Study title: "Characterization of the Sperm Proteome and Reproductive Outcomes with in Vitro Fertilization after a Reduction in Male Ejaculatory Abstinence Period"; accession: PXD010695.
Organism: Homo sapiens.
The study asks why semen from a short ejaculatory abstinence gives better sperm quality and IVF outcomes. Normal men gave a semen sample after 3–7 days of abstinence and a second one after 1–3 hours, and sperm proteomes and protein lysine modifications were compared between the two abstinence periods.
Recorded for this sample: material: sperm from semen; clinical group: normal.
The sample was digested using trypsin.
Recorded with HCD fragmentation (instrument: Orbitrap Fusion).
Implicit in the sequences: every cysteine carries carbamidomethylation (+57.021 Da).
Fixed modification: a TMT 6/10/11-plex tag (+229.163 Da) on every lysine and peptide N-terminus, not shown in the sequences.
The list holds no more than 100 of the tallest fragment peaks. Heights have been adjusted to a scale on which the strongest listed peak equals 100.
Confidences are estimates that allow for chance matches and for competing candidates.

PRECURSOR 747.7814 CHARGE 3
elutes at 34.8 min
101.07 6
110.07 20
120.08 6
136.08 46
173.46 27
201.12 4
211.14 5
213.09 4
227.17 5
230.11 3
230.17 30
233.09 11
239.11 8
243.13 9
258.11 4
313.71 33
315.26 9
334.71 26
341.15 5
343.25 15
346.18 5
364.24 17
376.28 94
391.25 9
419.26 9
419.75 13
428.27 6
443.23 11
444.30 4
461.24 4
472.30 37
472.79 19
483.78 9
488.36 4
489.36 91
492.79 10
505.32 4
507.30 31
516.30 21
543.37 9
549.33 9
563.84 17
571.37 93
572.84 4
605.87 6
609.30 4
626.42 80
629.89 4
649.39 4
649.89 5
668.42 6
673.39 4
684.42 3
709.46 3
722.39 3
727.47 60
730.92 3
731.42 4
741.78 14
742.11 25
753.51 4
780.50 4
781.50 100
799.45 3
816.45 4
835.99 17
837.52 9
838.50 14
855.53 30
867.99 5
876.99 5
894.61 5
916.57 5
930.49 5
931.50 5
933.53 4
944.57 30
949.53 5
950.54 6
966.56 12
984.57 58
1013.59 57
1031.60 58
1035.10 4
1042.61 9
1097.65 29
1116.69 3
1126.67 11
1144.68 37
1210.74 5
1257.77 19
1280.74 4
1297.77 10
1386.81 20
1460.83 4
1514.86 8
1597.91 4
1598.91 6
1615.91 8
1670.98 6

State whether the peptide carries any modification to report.
No, none to report.

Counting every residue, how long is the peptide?
15 residues.

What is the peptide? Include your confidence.
IEVPLYSLLEQTHLK (confidence 99%)

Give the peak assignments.
m/z 101.07: immonium Q
m/z 110.07: immonium H
m/z 136.08: immonium Y
m/z 201.12: int(SL)
m/z 211.14: int(PL)
m/z 227.17: int(LL)
m/z 230.11: int(QT)
m/z 230.17: tag ion
m/z 239.11: int(TH)
m/z 243.13: int(LE)
m/z 258.11: int(EQ)
m/z 313.71: y3^2
m/z 315.26: a1
m/z 343.25: b1
m/z 364.24: y4^2
m/z 376.28: y1
m/z 419.26: y5-H2O^2
m/z 419.75: y5-NH3^2
m/z 428.27: y5^2
m/z 444.30: a2
m/z 461.24: int(PLYS)
m/z 472.30: b2
m/z 483.78: y6-H2O^2
m/z 489.36: y2
m/z 492.79: y6^2
m/z 543.37: a3
m/z 549.33: y7^2
m/z 571.37: b3
m/z 605.87: y8^2
m/z 626.42: y3
m/z 649.39: y9^2
m/z 649.89: y9^2 13C
m/z 668.42: b4
m/z 709.46: y4-H2O
m/z 727.47: y4
m/z 730.92: y10^2
m/z 731.42: y10^2 13C
m/z 741.78: p-H2O^3
m/z 742.11: p-H2O^3 13C
m/z 753.51: a5
m/z 781.50: b5
m/z 835.99: y12^2
m/z 837.52: y5-H2O
m/z 838.50: y5-NH3
m/z 855.53: y5
m/z 867.99: b13-H2O^2
m/z 876.99: b13^2
m/z 916.57: a6
m/z 933.53: b14^2
m/z 944.57: b6
m/z 966.56: y6-H2O
m/z 984.57: y6
m/z 1013.59: b7-H2O
m/z 1031.60: b7
m/z 1097.65: y7
m/z 1116.69: a8
m/z 1126.67: b8-H2O
m/z 1144.68: b8
m/z 1210.74: y8
m/z 1257.77: b9
m/z 1280.74: y9-NH3
m/z 1297.77: y9
m/z 1386.81: b10
m/z 1460.83: y10
m/z 1514.86: b11
m/z 1597.91: b12-H2O
m/z 1598.91: b12-H2O 13C
m/z 1615.91: b12
m/z 1670.98: y12

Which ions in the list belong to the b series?
b1, b2, b3, b4, b5, b6, b7, b8, b9, b10, b11, b12, b13 and b14.